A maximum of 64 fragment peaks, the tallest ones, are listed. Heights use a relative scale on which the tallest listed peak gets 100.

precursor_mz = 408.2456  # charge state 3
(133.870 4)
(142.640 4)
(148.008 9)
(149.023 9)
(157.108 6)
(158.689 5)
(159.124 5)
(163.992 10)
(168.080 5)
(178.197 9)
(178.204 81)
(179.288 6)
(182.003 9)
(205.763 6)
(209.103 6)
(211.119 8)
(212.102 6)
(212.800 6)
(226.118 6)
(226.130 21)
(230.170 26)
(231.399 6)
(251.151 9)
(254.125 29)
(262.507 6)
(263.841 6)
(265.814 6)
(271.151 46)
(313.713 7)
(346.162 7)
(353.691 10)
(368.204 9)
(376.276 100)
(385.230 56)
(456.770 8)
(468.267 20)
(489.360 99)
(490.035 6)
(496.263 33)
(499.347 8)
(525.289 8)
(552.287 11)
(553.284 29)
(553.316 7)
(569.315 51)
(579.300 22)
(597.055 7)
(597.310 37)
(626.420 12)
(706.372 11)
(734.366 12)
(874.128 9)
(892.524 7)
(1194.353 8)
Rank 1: RNPQTHLK[TMT6plex], 99%
PTMs: a TMT 6/10/11-plex tag on K8
Molecular formula: C50[13C]4H92N17[15N]O14
Monoisotopic mass: 1221.7145 Da
Share of listed intensity explained: 56%
Cleavages seen: 6 of 7
Precursor neutral mass: 1221.715 Da
Residues whose order the peaks leave open: R1-N2
Identified fragments: 212.10 -> internal NP, 226.12 -> internal PQ, 230.17 -> tag ion, 251.15 -> internal HL, 254.13 -> b2-NH3, 271.15 -> b2, 313.71 -> y3++, 368.20 -> b3, 376.28 -> y1, 468.27 -> a4, 489.36 -> y2, 496.26 -> b4, 569.32 -> a5, 579.30 -> b5-H2O, 597.31 -> b5, 626.42 -> y3, 706.37 -> a6, 734.37 -> b6

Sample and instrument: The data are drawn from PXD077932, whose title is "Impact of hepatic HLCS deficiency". The sample material stems from Mus musculus. Proteins were digested with trypsin. Instrument: Orbitrap Fusion Lumos; fragmentation: HCD.